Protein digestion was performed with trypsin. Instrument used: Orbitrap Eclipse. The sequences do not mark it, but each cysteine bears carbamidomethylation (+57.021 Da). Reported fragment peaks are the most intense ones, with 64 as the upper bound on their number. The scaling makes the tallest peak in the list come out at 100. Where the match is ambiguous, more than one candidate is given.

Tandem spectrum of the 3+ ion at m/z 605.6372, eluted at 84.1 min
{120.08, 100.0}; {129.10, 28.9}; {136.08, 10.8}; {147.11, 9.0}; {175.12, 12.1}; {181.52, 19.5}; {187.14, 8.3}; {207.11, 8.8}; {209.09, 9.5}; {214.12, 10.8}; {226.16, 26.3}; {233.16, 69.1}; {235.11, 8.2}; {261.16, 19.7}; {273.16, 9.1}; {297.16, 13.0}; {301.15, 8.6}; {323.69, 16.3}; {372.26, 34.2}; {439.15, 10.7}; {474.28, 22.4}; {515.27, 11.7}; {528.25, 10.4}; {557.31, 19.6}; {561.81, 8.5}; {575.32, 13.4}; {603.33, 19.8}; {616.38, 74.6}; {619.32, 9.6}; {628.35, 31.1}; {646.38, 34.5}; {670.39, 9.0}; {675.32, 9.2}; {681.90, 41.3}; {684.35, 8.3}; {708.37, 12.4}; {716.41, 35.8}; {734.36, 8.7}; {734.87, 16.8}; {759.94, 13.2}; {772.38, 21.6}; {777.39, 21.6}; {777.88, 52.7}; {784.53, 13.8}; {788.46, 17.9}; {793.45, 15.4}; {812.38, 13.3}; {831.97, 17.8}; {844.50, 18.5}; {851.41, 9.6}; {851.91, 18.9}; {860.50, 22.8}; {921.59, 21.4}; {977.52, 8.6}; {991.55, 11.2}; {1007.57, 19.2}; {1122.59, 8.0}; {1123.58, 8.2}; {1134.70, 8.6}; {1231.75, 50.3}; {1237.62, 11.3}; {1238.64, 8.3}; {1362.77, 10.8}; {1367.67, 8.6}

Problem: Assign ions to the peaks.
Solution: 175.12 (y1 +R), 474.28 (y3 +WL), 603.33 (y4 +E), 716.41 (y5 +L), 844.50 (y6 +K), 1007.57 (y7 +Y), 1122.59 (y8 +D), 561.81 (y8^2), 1237.62 (y9 +D), 619.32 (y9^2), 734.36 (y11^2 +TE), 777.88 (y12^2 +S), 851.41 (y13^2 +F), 261.16 (b2 +LF), 675.32 (y10-NH3^2), 812.38 (b13-NH3^2), 233.16 (a2), 557.31 (internal KLEW), 120.08 (imm(F)), 136.08 (imm(Y)), 851.91 (y13^2 M+1), 1123.58 (y8 M+1)

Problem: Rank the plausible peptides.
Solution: LFSTEDDYKLEWLR (confidence 99%)
Probable second peptide in the scan: FLGGVTIASGGVMPNVHSVLLPKK (4+, m/z 606.10): 147.11 (y1), 372.26 (y3), 575.32 (b6), 784.53 (y7), 921.59 (y8), 1134.70 (y10), 1231.75 (y11)